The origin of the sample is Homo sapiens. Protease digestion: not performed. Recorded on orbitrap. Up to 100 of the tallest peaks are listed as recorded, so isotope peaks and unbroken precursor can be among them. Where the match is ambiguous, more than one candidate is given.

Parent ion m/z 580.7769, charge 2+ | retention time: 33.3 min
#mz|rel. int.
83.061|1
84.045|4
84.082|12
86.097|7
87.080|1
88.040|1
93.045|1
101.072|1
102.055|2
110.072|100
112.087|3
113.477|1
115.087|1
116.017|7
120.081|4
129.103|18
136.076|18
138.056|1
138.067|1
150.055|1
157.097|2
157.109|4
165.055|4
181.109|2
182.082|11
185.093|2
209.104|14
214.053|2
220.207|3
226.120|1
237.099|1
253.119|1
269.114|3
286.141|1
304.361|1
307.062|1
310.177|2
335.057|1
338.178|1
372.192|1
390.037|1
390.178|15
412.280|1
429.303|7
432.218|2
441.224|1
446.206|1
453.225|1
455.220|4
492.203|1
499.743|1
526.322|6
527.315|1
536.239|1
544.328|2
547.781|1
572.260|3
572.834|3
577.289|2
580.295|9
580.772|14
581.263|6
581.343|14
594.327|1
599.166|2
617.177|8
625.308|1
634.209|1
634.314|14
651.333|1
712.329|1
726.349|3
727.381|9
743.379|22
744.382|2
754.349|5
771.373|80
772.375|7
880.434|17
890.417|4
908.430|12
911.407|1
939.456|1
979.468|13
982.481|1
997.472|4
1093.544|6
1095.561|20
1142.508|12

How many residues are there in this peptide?
10 residues.

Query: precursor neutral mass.
The expression (m/z − 1.00728) × 2 evaluates to 1159.539 Da.

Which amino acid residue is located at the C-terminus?
Y, tyrosine.

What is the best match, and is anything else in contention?
RMAAFGHHAY
Match probability: 98%

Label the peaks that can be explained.
110.07	imm. H
771.37	b7+
743.38	a7+
136.08	imm. Y
880.43	a8+
390.18	y3+
209.10	HA internal
634.31	b6+
580.77	parent++
979.47	b9+
908.43	b8+
182.08	y1+
772.38	b7+ iso1
754.35	b7-NH3+
120.08	imm. F
890.42	b8-H2O+
572.26	parent-NH3++
112.09	imm. R-NH3
577.29	b5+
744.38	a7+ iso1
181.11	HA-CO internal
253.12	y2+
446.21	b8-NH3++

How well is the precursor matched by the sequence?
Taking 580.7745 as the calculated m/z, the error equals +4.1 ppm.